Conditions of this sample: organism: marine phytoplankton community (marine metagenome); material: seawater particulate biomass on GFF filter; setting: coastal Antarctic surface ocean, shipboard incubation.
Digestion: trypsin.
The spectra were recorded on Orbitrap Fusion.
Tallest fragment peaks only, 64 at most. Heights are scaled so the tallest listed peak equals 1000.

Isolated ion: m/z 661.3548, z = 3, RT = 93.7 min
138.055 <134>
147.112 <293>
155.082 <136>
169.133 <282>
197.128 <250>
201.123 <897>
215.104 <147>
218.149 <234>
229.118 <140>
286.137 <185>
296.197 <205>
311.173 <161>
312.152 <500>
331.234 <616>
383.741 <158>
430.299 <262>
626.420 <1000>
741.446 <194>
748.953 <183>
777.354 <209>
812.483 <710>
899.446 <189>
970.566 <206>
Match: DLKPVDTENGTADPVVLAK, 0.99
Mods: none
Calculated monoisotopic mass: 1981.0368 Da
Matched intensity: 77%
Bond coverage: 8 of 18
Neutral mass: 1981.043 Da
Order taken from the database: D1-L2, K3-T11, P14-V15
Assigned peaks:
138.055 <134> ?
147.112 <293> y(1)
155.082 <136> ?
169.133 <282> int PV-CO
197.128 <250> int PV
201.123 <897> a(2)
215.104 <147> ?
218.149 <234> y(2)
229.118 <140> b(2)
286.137 <185> ?
296.197 <205> int PVV
311.173 <161> ?
312.152 <500> int PVD
331.234 <616> y(3)
383.741 <158> ?
430.299 <262> y(4)
626.420 <1000> y(6)
741.446 <194> y(7)
748.953 <183> ?
777.354 <209> ?
812.483 <710> y(8)
899.446 <189> ?
970.566 <206> ?